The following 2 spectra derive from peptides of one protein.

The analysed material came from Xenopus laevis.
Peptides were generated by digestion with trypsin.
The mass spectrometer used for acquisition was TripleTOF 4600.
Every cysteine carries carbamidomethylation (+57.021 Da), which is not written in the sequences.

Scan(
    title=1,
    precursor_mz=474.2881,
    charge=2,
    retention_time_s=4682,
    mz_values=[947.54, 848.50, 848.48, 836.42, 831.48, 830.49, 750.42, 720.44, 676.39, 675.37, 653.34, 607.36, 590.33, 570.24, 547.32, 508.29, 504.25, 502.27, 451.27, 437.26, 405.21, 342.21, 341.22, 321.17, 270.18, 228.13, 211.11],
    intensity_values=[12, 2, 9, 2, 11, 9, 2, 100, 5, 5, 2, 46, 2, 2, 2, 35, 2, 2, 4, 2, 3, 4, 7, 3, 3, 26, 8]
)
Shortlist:
1. VQIVGIYR (confidence 99%)
Annotation: 211.11 [b2-NH3] | 228.13 [b2] | 341.22 [b3] | 451.27 [y3] | 508.29 [y4] | 590.33 [y5-NH3] | 607.36 [y5] | 720.44 [y6] | 831.48 [y7-NH3] | 848.50 [y7]

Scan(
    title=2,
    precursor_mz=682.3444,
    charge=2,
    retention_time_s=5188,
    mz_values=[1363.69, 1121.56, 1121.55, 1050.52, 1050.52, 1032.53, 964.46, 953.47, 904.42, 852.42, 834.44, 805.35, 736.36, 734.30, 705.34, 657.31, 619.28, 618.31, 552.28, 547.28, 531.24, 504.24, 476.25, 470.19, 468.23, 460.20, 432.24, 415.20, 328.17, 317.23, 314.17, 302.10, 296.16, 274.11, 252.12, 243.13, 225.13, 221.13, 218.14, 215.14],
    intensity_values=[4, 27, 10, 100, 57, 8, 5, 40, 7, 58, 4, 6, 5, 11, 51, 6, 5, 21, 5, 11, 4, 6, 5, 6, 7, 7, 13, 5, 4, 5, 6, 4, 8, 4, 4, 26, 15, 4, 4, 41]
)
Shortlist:
1. EIAPTFSADDVAK (confidence 99%)
Annotation: 215.14 [a2] | 225.13 [b2-H2O] | 243.13 [b2] | 296.16 [b3-H2O] | 314.17 [b3] | 432.24 [y4] | 468.23 [y9-H2O²⁺] | 547.28 [y5] | 552.28 [y11-H2O²⁺] | 618.31 [y6] | 705.34 [y7] | 852.42 [y8] | 953.47 [y9] | 1050.52 [y10] | 1121.55 [y11] | 1363.69 [precursor]

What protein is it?
Maternal DNA replication licensing factor mcm3 (mmcm3, P49739).

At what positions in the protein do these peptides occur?
VQIVGIYR (235-242), EIAPTFSADDVAK (271-283).

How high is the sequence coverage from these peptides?
21 out of 807 residues (3%).